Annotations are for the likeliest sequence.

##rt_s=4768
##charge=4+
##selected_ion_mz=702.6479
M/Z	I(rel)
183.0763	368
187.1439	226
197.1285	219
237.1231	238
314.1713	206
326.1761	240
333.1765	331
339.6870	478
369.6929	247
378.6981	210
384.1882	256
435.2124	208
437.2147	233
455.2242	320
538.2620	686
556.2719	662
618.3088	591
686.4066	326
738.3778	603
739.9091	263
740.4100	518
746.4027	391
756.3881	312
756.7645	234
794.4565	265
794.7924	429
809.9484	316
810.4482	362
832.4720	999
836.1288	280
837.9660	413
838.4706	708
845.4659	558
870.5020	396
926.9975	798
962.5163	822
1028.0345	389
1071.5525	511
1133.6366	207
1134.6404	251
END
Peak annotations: 183.0763 [b(2)-H2O] | 314.1713 [b(3)] | 339.6870 [y(5)++] | 739.9091 [y(12)++] | 837.9660 [y(14)++] | 838.4706 [y(14)++ isotope] | 1133.6366 [b(10)] | 1134.6404 [b(10) isotope]
Top hit: (ac)-SALNLTVRVHPVVLFQVVDAFERR (0.60) / something unlisted (0.40)
Precursor neutral mass: 2806.562 Da

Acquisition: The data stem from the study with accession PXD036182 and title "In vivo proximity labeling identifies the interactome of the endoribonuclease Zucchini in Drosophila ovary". The sample was prepared from Drosophila melanogaster. Conditions of this sample: material: ovary; genotype: transgenic Zucchini-TurboID; treatment: bait: Zucchini-TurboID; extract: streptavidin-enriched biotinylated peptides. Proteins were subjected to digestion with trypsin. Measured on Orbitrap Eclipse (HCD).